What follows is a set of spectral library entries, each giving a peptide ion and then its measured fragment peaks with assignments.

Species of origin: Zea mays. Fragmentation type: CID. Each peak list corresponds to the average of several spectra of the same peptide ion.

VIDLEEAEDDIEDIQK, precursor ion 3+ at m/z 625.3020
328.180/3056 [b(3)]
441.264/1637 [b(4)]
487.197/1299 [internal DLEE]
503.273/2710 [y(4)]
570.303/2529 [b(5)]
614.307/1609 [y(5)-H2O]
632.314/9999 [y(5)]
657.303/1202
699.347/4660 [b(6)]
745.396/4108 [y(6)]
770.381/3020 [b(7)]
786.343/648
860.424/4780 [y(7)]
975.451/5483 [y(8)]
1104.494/1534 [y(9)]
Certainty: very high

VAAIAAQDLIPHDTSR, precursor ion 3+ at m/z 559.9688
227.173/277 [internal LI]
244.111/295
271.141/567 [internal AAQ]
285.192/326
291.086/283
315.123/364 [internal AQD]
335.165/306
352.579/451
353.267/328
356.670/290 [y(6) 2+]
363.193/447 [y(3)]
386.165/817 [internal AAQD]
400.210/418
401.283/311
426.264/380 [b(5)]
428.207/538 [internal AQDL]
434.718/283
444.170/288
472.246/344
475.129/299
492.731/366
500.237/313
501.793/279
503.190/302
507.186/331
540.243/331
541.285/357
548.303/668
570.281/288
582.783/359 [y(10)-NH3 2+]
593.307/299
595.309/355
596.299/596
612.986/290
615.275/807 [y(5)]
626.808/1204 [y(11) 2+]
633.304/420
634.297/657
652.287/399
662.328/1857 [y(12) 2+]
683.363/598
711.851/341
712.326/9999 [y(6)]
714.326/569
718.362/368
718.860/384 [y(13) 2+]
723.867/308
726.389/333
740.388/759 [b(8)]
750.399/286
754.339/319
754.396/779 [y(14) 2+]
754.878/375
759.414/377
774.412/455
777.355/322
794.336/460
796.431/357
817.475/333
825.406/1872 [y(7)]
878.428/326
938.488/792 [y(8)]
1053.516/1204 [y(9)]
1252.616/384 [y(11)]
Certainty: very high